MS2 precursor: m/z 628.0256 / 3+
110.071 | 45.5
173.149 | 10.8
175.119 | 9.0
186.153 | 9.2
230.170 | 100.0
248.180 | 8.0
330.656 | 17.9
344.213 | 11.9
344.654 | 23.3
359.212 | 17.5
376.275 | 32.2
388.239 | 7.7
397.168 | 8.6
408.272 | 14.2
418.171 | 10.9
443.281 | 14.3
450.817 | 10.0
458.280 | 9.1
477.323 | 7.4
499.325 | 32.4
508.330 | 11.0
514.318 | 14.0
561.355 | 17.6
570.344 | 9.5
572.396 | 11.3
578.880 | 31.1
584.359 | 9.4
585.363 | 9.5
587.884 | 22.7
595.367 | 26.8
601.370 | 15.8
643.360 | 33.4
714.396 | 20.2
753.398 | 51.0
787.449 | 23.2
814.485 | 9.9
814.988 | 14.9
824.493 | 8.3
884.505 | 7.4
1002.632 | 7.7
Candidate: (tmt)-EVK(tmt)LS(ph)PEGQK(tmt) 0.99
Chemical formula: C72[13C]12H144N16[15N]3O26P | Explained intensity: 36% | Neutral mass: 1881.055 Da | Order not shown by the fragments: L4-S5, P6-E7, G8-Q9
Fragment annotation: 376.275 is y1, 561.355 is y3, 787.449 is y5, 359.212 is b1, 458.280 is b2, 408.272 is b3++, 499.325 is b5-H3PO4++, 595.367 is prec-H3PO4+++, 230.170 is cleaved tag

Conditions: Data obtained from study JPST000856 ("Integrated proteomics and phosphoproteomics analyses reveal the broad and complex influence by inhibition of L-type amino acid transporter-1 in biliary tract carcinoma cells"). The analysed material came from Homo sapiens. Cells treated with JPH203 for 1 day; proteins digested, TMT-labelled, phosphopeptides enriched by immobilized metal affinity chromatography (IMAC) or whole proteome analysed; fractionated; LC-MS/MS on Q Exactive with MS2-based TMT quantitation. Conditions of this sample: strain: HuCCT1; material: biliary tract cancer cells; extract: IMAC phosphopeptide enrichment. Peptides were produced with trypsin as the protease. Spectra from Q Exactive.